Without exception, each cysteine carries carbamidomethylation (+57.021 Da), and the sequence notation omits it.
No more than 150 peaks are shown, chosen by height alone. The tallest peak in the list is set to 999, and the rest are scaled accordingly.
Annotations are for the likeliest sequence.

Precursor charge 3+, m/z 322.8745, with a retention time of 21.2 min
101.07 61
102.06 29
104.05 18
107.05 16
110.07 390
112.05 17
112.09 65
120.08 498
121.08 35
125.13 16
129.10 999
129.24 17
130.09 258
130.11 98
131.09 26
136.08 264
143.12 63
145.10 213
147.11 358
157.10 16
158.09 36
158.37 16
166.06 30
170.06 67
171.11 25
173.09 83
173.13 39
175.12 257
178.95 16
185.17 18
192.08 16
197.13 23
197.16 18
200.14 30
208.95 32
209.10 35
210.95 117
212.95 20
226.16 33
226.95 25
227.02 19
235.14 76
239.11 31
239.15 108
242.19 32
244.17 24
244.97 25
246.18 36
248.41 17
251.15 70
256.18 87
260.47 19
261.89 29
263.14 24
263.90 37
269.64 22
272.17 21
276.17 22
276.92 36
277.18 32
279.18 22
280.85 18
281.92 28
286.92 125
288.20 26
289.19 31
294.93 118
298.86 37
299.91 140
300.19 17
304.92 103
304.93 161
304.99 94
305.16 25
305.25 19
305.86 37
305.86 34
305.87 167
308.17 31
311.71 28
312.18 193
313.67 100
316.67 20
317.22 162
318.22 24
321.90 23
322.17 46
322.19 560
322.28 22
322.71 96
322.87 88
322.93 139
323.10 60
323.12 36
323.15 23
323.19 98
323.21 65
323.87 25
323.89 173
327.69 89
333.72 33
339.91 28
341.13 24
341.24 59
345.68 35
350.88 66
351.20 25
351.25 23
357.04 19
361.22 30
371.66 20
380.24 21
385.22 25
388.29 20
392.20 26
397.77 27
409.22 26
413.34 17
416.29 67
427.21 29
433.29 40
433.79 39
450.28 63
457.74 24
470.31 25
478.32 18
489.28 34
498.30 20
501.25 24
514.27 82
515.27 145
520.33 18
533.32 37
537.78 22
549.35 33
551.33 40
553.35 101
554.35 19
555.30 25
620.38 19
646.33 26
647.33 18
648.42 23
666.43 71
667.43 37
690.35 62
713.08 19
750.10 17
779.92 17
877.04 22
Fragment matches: y1 (147.11) | y2 (246.18) | y3 (317.22) | y4 (416.29) | y5 (553.35) | y5++ (277.18) | y6 (666.43) | y6++ (333.72) | y7++ (397.77) | y8++ (433.29) | y8+++ (289.19) | b2 (173.09) | b5 (551.33) | b5++ (276.17) | b7++ (361.22) | y1-H2O (129.10) | y1-NH3 (130.09) | b5-H2O (533.32) | a2 (145.10) | p+++ (322.87) | internal HVA (308.17) | internal AKLH (450.28) | internal KLHV (478.32) | H immonium (110.07) | y1-H2O isotope (130.11) | y1-NH3 isotope (131.09) | y3 isotope (318.22) | y8++ isotope (433.79) | y5 isotope (554.35) | y6 isotope (667.43)
Top hit: TAKLHVAVK 99%
Chemical formula: C44H79N13O11 | Precursor neutral mass: 965.602 Da | Stretches of unproven order: none

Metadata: Material from Homo sapiens was analysed. Recorded for this sample: strain: K562; material: nuclear fraction; extract: total protein; method: nanoLC-MS/MS Q Exactive Plus, data-dependent. Protease for the digest: trypsin. Fragmentation mode: HCD.